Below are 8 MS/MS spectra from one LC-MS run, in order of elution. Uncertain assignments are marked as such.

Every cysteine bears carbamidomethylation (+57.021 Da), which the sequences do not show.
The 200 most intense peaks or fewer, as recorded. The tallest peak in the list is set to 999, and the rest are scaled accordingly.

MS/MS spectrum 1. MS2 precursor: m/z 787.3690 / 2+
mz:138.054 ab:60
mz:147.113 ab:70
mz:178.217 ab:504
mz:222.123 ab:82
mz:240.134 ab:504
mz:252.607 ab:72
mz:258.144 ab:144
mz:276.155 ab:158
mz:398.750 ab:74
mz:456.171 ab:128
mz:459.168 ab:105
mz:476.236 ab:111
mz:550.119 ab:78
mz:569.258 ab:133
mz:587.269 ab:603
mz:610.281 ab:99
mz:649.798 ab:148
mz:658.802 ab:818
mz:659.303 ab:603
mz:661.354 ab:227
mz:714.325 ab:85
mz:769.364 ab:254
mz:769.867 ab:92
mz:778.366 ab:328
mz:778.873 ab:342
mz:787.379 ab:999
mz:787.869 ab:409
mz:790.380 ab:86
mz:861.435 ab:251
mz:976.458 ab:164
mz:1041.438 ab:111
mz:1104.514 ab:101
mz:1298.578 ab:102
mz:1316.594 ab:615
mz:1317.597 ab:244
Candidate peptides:
1) EKPDQDAEGKAEEK [99%]
Mods: none
Molecular formula: C64H104N18O28
Calculated mass: 1572.7267 Da
Bond coverage: 9 of 13
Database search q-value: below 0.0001
Neutral mass: 1572.723 Da
Ion assignments:
- 147.113: y(1)
- 276.155: y(2)
- 476.236: y(4)
- 661.354: y(6)
- 861.435: y(8)
- 976.458: y(9)
- 1104.514: y(10)
- 610.281: y(11) 2+
- 1316.594: y(12)
- 658.802: y(12) 2+
- 258.144: b(2)
- 1298.578: b(12)
- 649.798: b(12) 2+
- 714.325: b(13) 2+
- 240.134: b(2)-H2O
- 778.366: precursor-H2O 2+
- 456.171: internal-PDQD
- 659.303: y(12) 2+ iso1
- 778.873: precursor-H2O 2+ iso1
- 1317.597: y(12) iso1

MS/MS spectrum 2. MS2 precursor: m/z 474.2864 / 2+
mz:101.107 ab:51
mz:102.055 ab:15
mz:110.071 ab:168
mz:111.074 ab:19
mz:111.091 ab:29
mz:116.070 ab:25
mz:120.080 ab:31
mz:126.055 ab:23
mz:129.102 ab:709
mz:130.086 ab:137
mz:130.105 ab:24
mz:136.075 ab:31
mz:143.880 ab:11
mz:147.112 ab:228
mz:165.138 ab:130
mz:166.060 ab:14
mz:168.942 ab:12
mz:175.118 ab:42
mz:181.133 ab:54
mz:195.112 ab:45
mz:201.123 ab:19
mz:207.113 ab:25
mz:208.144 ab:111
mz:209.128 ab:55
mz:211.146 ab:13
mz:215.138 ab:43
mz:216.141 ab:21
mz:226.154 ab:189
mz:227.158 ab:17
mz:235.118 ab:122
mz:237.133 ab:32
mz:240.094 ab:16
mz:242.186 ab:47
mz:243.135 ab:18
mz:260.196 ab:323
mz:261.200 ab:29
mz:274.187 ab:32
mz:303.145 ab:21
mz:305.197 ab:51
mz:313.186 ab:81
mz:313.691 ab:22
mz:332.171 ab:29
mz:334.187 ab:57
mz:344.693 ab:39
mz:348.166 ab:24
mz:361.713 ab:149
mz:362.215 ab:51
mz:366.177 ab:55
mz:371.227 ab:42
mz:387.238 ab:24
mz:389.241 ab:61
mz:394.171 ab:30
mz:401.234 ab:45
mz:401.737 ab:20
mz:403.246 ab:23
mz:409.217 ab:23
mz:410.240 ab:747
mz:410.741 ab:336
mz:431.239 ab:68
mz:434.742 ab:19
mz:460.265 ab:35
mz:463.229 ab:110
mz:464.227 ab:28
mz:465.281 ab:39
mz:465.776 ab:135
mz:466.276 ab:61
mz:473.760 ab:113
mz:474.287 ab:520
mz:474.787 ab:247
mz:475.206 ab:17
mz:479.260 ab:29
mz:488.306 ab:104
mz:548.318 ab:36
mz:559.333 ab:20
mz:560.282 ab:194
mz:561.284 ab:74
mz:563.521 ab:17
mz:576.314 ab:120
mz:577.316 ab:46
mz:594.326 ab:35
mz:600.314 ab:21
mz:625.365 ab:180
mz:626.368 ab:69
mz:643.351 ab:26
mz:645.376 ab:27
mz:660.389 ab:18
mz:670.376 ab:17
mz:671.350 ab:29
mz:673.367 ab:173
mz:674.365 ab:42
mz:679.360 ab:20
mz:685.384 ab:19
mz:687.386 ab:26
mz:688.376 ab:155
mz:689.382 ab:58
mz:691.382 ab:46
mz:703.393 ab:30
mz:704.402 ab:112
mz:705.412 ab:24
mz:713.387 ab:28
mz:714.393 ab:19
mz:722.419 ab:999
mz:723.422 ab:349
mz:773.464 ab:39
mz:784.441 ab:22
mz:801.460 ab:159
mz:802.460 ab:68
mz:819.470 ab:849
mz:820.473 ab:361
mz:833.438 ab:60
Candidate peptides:
1) KPPHVELK [99%]
Mods: none
Molecular formula: C44H74N12O11
Calculated mass: 946.5600 Da
Bond coverage: 7 of 7
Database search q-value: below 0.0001
Neutral mass: 946.558 Da
Ion assignments:
- 147.112: y(1)
- 260.196: y(2)
- 389.241: y(3)
- 488.306: y(4)
- 625.365: y(5)
- 313.186: y(5) 2+
- 722.419: y(6)
- 361.713: y(6) 2+
- 819.470: y(7)
- 410.240: y(7) 2+
- 226.154: b(2)
- 460.265: b(4)
- 559.333: b(5)
- 688.376: b(6)
- 344.693: b(6) 2+
- 801.460: b(7)
- 401.234: b(7) 2+
- 129.102: y(1)-H2O
- 130.086: y(1)-NH3
- 242.186: y(2)-H2O
- 371.227: y(3)-H2O
- 704.402: y(6)-H2O
- 208.144: b(2)-H2O
- 209.128: b(2)-NH3
- 305.197: b(3)-H2O
- 671.350: b(6)-NH3
- 784.441: b(7)-NH3
- 101.107: a(1)
- 773.464: a(7)
- 465.281: precursor-H2O 2+
- 465.776: precursor-NH3 2+
- 474.287: precursor 2+
- 195.112: internal-PP
- 215.138: internal-EL-CO
- 235.118: internal-PH
- 237.133: internal-HV
- 243.135: internal-EL
- 332.171: internal-PPH
- 334.187: internal-PHV
- 348.166: internal-HVE-H2O
- 366.177: internal-HVE
- 431.239: internal-PPHV
- 463.229: internal-PHVE
- 479.260: internal-HVEL
- 560.282: internal-PPHVE
- 576.314: internal-PHVEL
- 673.367: internal-PPHVEL
- 102.055: E immonium
- 110.071: H immonium
- 111.074: H immonium iso1
- 130.105: y(1)-H2O iso1
- 227.158: b(2) iso1
- 261.200: y(2) iso1
- 313.691: y(5) 2+ iso1
- 362.215: y(6) 2+ iso1
- 401.737: b(7) 2+ iso1
- 410.741: y(7) 2+ iso1
- 466.276: precursor-NH3 2+ iso1
- 474.787: precursor 2+ iso1
- 561.284: internal-PPHVE iso1
- 577.316: internal-PHVEL iso1
- 626.368: y(5) iso1
- 674.365: internal-PPHVEL iso1
- 689.382: b(6) iso1
- 723.422: y(6) iso1
- 802.460: b(7) iso1
- 820.473: y(7) iso1

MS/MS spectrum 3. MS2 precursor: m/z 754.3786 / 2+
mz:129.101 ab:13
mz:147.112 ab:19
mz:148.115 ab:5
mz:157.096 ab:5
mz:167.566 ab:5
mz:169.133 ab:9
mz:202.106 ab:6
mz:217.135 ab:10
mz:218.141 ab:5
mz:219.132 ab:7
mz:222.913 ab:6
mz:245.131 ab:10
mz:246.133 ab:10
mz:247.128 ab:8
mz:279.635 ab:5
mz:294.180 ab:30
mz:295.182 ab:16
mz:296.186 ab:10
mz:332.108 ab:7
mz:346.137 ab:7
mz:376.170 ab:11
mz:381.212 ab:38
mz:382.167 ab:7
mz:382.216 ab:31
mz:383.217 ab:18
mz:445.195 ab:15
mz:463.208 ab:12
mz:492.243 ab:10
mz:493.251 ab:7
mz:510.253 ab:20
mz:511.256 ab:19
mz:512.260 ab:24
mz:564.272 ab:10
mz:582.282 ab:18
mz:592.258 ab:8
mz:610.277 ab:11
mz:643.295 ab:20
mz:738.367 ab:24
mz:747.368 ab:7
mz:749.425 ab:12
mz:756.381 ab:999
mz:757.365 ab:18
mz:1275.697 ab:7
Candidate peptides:
1) AFNGKAYLTEHEK [75%]
2) other [25%]
Neutral mass: 1506.743 Da
Ion assignments:
- 147.112: y(1)
- 643.295: y(5)
- 756.381: y(6)
- 129.101: y(1)-H2O
- 738.367: y(6)-H2O
- 148.115: y(1) iso1

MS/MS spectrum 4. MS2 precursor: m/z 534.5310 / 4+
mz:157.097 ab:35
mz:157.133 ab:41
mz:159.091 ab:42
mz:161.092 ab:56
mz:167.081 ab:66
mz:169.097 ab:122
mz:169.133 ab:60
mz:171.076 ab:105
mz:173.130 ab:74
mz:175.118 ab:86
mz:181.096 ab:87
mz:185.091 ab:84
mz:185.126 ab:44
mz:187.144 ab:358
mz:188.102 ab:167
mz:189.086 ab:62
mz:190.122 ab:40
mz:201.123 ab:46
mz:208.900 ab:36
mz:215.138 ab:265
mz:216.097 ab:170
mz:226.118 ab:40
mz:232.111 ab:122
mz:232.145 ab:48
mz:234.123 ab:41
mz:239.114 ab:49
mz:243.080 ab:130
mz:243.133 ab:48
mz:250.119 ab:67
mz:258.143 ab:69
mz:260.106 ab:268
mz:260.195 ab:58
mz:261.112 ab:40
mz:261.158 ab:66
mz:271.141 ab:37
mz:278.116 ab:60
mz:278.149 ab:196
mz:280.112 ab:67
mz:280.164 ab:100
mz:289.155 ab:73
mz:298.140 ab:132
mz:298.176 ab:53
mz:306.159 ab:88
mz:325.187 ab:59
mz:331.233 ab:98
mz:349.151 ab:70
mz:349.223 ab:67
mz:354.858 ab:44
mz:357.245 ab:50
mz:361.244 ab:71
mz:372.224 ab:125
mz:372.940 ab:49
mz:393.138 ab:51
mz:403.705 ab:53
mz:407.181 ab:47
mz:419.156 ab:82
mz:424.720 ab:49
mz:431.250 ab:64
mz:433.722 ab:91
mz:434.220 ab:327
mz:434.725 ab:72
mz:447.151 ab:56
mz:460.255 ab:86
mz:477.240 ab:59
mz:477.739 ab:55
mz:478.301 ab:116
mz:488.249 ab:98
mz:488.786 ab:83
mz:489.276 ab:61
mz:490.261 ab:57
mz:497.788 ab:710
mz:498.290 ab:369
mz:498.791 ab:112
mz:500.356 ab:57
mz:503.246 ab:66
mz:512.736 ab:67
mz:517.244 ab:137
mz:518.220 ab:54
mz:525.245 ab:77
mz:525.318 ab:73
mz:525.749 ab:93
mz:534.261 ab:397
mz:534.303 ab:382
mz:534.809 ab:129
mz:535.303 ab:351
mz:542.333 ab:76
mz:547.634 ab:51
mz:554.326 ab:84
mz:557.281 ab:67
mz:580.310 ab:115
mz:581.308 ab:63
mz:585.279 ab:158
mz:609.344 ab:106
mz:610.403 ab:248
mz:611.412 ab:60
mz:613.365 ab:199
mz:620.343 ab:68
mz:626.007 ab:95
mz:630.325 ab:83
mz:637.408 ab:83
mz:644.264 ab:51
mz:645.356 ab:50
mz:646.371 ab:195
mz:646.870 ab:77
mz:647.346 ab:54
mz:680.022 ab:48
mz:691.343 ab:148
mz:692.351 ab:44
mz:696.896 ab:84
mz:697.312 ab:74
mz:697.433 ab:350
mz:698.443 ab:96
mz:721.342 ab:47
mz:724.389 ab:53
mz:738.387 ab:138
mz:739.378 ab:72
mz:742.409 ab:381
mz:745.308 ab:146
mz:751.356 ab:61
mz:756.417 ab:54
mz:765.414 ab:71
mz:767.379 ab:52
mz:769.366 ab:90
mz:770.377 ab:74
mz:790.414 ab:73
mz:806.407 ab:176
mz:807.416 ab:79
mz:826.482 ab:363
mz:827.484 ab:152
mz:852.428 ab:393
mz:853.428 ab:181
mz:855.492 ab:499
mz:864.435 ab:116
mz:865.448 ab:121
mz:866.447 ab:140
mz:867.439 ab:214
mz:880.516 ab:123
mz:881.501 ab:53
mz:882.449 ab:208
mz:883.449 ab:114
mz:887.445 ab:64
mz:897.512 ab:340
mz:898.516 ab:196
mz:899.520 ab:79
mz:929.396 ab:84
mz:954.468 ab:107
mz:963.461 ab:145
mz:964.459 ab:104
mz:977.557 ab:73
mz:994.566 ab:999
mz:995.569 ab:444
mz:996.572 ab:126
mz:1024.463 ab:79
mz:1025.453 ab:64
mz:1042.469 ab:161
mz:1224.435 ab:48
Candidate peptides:
1) VCFAQHTPSLPAESPRPLK [99%]
Mods: only the fixed ones
Molecular formula: C95H151N27O27S
Calculated mass: 2134.0993 Da
Bond coverage: 12 of 18
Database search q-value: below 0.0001
Neutral mass: 2134.095 Da
Ion assignments:
- 260.195: y(2)
- 357.245: y(3)
- 610.403: y(5)
- 697.433: y(6)
- 349.223: y(6) 2+
- 826.482: y(7)
- 897.512: y(8)
- 994.566: y(9)
- 497.788: y(9) 2+
- 554.326: y(10) 2+
- 646.371: y(12) 2+
- 431.250: y(12) 3+
- 696.896: y(13) 2+
- 765.414: y(14) 2+
- 626.007: y(17) 3+
- 260.106: b(2)
- 488.786: y(9)-H2O 2+
- 489.276: y(9)-NH3 2+
- 756.417: y(14)-H2O 2+
- 232.111: a(2)
- 280.164: internal-PSL-H2O
- 298.140: internal-PAE
- 298.176: internal-PSL
- 261.112: b(2) iso1
- 498.290: y(9) 2+ iso1
- 498.791: y(9) 2+ iso2
- 646.870: y(12) 2+ iso1
- 698.443: y(6) iso1
- 827.484: y(7) iso1
- 898.516: y(8) iso1
- 899.520: y(8) iso2
- 995.569: y(9) iso1
- 996.572: y(9) iso2

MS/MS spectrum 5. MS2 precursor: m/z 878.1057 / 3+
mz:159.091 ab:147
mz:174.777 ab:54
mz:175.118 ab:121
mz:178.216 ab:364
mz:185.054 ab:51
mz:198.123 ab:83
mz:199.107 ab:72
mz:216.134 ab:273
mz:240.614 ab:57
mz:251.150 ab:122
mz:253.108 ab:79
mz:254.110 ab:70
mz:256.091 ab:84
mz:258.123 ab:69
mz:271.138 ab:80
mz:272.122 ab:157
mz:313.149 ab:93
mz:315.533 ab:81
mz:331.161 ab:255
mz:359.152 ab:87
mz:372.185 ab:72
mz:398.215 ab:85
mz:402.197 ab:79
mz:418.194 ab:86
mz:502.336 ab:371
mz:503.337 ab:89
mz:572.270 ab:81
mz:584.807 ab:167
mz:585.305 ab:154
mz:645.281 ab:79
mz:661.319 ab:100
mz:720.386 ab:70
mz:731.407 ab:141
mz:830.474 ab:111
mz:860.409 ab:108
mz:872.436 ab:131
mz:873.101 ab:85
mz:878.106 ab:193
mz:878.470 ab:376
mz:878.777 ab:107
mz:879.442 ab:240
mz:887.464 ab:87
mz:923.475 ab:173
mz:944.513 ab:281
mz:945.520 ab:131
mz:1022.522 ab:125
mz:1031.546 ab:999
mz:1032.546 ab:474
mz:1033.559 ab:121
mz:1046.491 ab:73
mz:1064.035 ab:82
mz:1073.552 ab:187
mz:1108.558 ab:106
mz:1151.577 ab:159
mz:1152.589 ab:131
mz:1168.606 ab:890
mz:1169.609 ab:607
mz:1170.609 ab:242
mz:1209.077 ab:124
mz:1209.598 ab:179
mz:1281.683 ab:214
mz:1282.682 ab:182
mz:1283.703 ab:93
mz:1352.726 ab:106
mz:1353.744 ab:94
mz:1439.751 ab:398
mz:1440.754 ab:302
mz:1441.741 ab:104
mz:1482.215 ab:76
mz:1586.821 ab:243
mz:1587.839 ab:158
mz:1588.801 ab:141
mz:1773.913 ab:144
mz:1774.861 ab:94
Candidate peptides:
1) SKDSATAQAWFSAIHSNVNDLLTR [99%]
Mods: none
Molecular formula: C114H178N34O38
Calculated mass: 2631.3041 Da
Bond coverage: 16 of 23
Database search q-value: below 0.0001
Neutral mass: 2631.295 Da
Ion assignments:
- 175.118: y(1)
- 502.336: y(4)
- 731.407: y(6)
- 830.474: y(7)
- 944.513: y(8)
- 1031.546: y(9)
- 1168.606: y(10)
- 584.807: y(10) 2+
- 1281.683: y(11)
- 1352.726: y(12)
- 1439.751: y(13)
- 720.386: y(13) 2+
- 1586.821: y(14)
- 1151.577: y(21) 2+
- 1209.077: y(22) 2+
- 216.134: b(2)
- 331.161: b(3)
- 418.194: b(4)
- 661.319: b(7)
- 860.409: b(9)
- 1046.491: b(10)
- 1064.035: y(19)-NH3 2+
- 198.123: b(2)-H2O
- 199.107: b(2)-NH3
- 313.149: b(3)-H2O
- 572.270: b(6)-H2O
- 872.436: precursor-NH3 3+
- 878.106: precursor 3+
- 251.150: internal-IH
- 258.123: internal-AW
- 271.138: internal-AQA
- 372.185: internal-ATAQ
- 402.197: internal-KDSA
- 159.091: W immonium
- 503.337: y(4) iso1
- 585.305: y(10) 2+ iso1
- 945.520: y(8) iso1
- 1032.546: y(9) iso1
- 1169.609: y(10) iso1
- 1170.609: y(10) iso2
- 1282.682: y(11) iso1
- 1440.754: y(13) iso1

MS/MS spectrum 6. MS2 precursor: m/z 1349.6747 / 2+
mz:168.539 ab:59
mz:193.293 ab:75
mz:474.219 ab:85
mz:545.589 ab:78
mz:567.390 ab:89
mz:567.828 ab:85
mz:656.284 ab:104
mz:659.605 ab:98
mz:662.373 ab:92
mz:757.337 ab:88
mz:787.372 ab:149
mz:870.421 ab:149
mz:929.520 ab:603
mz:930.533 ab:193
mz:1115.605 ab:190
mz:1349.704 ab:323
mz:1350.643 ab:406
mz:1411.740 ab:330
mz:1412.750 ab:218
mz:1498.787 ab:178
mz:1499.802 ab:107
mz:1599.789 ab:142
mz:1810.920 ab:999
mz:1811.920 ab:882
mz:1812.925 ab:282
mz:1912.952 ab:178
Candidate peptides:
1) TGSLDEALTPNTSPAQWPGITCLIR [90%]
Mods: only the fixed ones
Molecular formula: C117H188N32O39S
Calculated mass: 2697.3432 Da
Bond coverage: 8 of 24
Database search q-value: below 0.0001
Neutral mass: 2697.335 Da
Ion assignments:
- 662.373: y(5)
- 929.520: y(8)
- 1115.605: y(9)
- 1411.740: y(12)
- 1498.787: y(13)
- 1810.920: y(16)
- 474.219: b(5)
- 787.372: b(8)
- 656.284: b(7)-H2O
- 870.421: b(9)-H2O
- 1412.750: y(12) iso1
- 1499.802: y(13) iso1
- 1811.920: y(16) iso1
- 1812.925: y(16) iso2

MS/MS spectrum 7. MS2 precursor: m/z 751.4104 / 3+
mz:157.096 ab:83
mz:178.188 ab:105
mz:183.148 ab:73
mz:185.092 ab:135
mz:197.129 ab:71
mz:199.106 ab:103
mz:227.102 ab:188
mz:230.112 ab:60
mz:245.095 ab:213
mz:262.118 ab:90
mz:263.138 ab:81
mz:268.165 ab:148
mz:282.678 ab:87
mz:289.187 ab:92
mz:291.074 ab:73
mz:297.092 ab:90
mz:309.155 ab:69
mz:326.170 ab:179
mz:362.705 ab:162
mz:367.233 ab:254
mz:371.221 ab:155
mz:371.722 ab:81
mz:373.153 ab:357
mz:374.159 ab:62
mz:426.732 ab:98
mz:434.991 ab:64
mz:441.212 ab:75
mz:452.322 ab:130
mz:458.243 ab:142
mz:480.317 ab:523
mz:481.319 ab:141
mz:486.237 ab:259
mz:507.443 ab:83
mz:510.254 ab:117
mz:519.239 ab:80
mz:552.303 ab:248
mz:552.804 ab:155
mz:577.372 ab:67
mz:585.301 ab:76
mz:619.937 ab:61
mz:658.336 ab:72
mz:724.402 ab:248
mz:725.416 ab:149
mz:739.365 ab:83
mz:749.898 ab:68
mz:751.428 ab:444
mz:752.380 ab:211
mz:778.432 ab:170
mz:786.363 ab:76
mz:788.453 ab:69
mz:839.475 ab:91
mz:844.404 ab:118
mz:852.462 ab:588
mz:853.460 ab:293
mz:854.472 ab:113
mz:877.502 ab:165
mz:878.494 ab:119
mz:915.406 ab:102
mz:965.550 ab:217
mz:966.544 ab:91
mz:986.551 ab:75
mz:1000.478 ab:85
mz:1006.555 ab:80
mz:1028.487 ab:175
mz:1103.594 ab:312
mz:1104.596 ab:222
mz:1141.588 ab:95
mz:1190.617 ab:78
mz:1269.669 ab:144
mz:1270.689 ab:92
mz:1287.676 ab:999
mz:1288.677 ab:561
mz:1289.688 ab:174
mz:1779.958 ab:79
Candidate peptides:
1) IPGIVPM[Oxidation]QIPSPEVFEELIK [95%]
Mods: oxidation on M7
Molecular formula: C105H170N22O30S
Calculated mass: 2251.2174 Da
Bond coverage: 11 of 19
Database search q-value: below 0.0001
Neutral mass: 2251.209 Da
Ion assignments:
- 778.432: y(6)
- 877.502: y(7)
- 1006.555: y(8)
- 1103.594: y(9)
- 552.303: y(9) 2+
- 1190.617: y(10)
- 1287.676: y(11)
- 268.165: b(3)
- 480.317: b(5)
- 577.372: b(6)
- 724.402: b(7)
- 852.462: b(8)
- 965.550: b(9)
- 1269.669: y(11)-H2O
- 183.148: a(2)
- 452.322: a(5)
- 157.096: internal-PS-CO
- 185.092: internal-PS
- 197.129: internal-VP
- 199.106: internal-PE-CO
- 227.102: internal-PE
- 245.095: internal-PM[Oxidation]
- 326.170: internal-PEV
- 367.233: internal-PGIV
- 373.153: internal-PM[Oxidation]Q
- 486.237: internal-PM[Oxidation]QI
- 510.254: internal-PSPEV
- 374.159: internal-PM[Oxidation]Q iso1
- 481.319: b(5) iso1
- 552.804: y(9) 2+ iso1
- 853.460: b(8) iso1
- 1104.596: y(9) iso1
- 1288.677: y(11) iso1
- 1289.688: y(11) iso2

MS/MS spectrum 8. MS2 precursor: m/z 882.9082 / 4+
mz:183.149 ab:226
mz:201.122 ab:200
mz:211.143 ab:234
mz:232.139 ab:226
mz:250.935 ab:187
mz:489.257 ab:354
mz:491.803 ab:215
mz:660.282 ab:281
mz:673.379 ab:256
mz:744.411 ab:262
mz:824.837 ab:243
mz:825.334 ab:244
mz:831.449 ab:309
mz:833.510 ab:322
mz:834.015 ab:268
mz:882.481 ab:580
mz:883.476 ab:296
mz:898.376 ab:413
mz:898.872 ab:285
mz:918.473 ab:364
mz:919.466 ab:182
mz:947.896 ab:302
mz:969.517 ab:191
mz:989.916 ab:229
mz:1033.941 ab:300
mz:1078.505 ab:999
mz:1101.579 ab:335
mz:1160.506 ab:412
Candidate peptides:
1) WPYGSDGCQAHGFQGFVTALASICSSAAIAWGR [90%]
Mods: only the fixed ones
Molecular formula: C157H226N44O46S2
Calculated mass: 3527.6139 Da
Bond coverage: 12 of 32
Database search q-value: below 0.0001
Neutral mass: 3527.604 Da
Ion assignments:
- 232.139: y(2)
- 489.257: y(4)
- 673.379: y(6)
- 744.411: y(7)
- 831.449: y(8)
- 918.473: y(9)
- 1078.505: y(10)
- 969.517: y(19) 2+
- 824.837: b(15) 2+
- 898.376: b(16) 2+
- 947.896: b(17) 2+
- 1033.941: b(19) 2+
- 989.916: b(18)-NH3 2+
- 1160.506: b(22)-H2O 2+
- 201.122: internal-VT
- 825.334: b(15) 2+ iso1
- 898.872: b(16) 2+ iso1

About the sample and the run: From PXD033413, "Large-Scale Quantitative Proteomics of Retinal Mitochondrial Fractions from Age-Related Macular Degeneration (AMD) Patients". Sample: Homo sapiens. The sample: material: retinal pigment epithelium, organelle-enriched fraction; clinical group: early AMD (Minnesota Grading System stage 2). The protein sample was treated with trypsin for digestion. The instrument used was Orbitrap Fusion Lumos.